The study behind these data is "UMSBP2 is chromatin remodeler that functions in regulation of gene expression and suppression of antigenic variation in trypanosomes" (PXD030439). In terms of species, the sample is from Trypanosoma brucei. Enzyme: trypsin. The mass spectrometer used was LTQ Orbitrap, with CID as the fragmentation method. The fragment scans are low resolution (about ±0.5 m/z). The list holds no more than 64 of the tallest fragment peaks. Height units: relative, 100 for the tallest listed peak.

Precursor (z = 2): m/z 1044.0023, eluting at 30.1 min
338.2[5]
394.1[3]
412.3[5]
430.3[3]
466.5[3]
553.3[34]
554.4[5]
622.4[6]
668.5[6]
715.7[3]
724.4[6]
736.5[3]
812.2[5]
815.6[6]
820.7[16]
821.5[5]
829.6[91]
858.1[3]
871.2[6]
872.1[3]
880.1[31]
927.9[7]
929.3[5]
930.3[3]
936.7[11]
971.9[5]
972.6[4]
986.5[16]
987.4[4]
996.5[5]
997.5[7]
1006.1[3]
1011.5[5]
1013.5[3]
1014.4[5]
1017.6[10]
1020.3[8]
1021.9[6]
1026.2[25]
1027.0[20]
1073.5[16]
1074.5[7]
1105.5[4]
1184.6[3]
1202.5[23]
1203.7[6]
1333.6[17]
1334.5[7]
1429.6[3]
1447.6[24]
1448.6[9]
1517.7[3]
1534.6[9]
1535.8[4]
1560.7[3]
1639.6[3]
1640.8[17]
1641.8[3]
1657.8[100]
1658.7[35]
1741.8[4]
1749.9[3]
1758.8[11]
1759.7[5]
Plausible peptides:
#1 GSALTPINMESGNFDSKYR	0.99
PTMs: none; Formula: C89H139N25O31S; Calculated mass: 2085.9790 Da; Intensity explained: 79%; Bonds covered: 14 of 18; Protein: Phosphotransferase (Tb10.70.5820, Q38C42); Residues: 260-278; Protein's organism: Trypanosoma brucei; Precursor neutral mass: 2085.990 Da; Order not shown by the fragments: G1-S2, N13-F14, S16-K17, Y18-R19
Fragment assignments:
338.2[5] [y2]
394.1[3] [n/a]
412.3[5] [b5-H2O]
430.3[3] [b5]
466.5[3] [n/a]
553.3[34] [y4]
554.4[5] [y4 13C]
622.4[6] [b7-H2O]
668.5[6] [y5]
715.7[3] [n/a]
724.4[6] [y12++]
736.5[3] [b8-H2O]
812.2[5] [n/a]
815.6[6] [n/a]
820.7[16] [n/a]
821.5[5] [n/a]
829.6[91] [y14++]
858.1[3] [n/a]
871.2[6] [n/a]
872.1[3] [n/a]
880.1[31] [y15++]
927.9[7] [n/a]
929.3[5] [y7]
930.3[3] [y7 13C]
936.7[11] [y16++]
971.9[5] [y17++]
972.6[4] [n/a]
986.5[16] [y8]
987.4[4] [y8 13C]
996.5[5] [b10-H2O]
997.5[7] [b10-NH3]
1006.1[3] [n/a]
1011.5[5] [n/a]
1013.5[3] [n/a]
1014.4[5] [b10]
1017.6[10] [n/a]
1020.3[8] [n/a]
1021.9[6] [n/a]
1026.2[25] [n/a]
1027.0[20] [n/a]
1073.5[16] [y9]
1074.5[7] [y9 13C]
1105.5[4] [n/a]
1184.6[3] [y10-H2O]
1202.5[23] [y10]
1203.7[6] [y10 13C]
1333.6[17] [y11]
1334.5[7] [y11 13C]
1429.6[3] [y12-H2O]
1447.6[24] [y12]
1448.6[9] [y12 13C]
1517.7[3] [b15-NH3]
1534.6[9] [b15]
1535.8[4] [b15 13C]
1560.7[3] [y13]
1639.6[3] [n/a]
1640.8[17] [y14-NH3]
1641.8[3] [y14-NH3 13C]
1657.8[100] [y14]
1658.7[35] [y14 13C]
1741.8[4] [y15-NH3]
1749.9[3] [b17]
1758.8[11] [y15]
1759.7[5] [y15 13C]